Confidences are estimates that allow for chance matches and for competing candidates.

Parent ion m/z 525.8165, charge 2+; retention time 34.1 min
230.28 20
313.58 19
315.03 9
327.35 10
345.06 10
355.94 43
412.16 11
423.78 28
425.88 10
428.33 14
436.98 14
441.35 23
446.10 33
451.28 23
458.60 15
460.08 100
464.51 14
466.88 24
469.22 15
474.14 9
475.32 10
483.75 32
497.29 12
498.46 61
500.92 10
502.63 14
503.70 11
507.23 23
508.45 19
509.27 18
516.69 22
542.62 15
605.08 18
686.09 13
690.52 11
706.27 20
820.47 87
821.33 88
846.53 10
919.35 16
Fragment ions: 446.10 = y4; 706.27 = y6; 821.33 = y7; 475.32 = y8++; 345.06 = b3; 605.08 = b5; 820.47 = b7; 919.35 = b8; 460.08 = b8++; 474.14 = b4-H2O; 516.69 = parent-H2O++
First choice: TKDFLSKVL (0.99)
PTMs: none
Chemical formula: C49H83N11O14
Calculated mass: 1049.6121 Da
Cleavages seen: 6 of 8
Protein: Amino acid ABC transporter ATP-binding protein (PAAT family) (C8U37_11458, A0A2T5IHL4)
Protein positions: 232-240
Stretches of unproven order: F4-L5, S6-K7

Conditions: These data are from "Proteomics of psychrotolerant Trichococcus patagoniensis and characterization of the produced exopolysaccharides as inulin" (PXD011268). organism=Trichococcus patagoniensis. The sample: strain: DSM 18806T; material: cells; treatment: growth at 0 °C; extract: French press lysate, in-gel tryptic digest; fraction: gel slice d. Proteins were digested with trypsin. Precursors were fragmented using CID; instrument: LTQ Orbitrap. The fragment scans are low resolution (about ±0.5 m/z).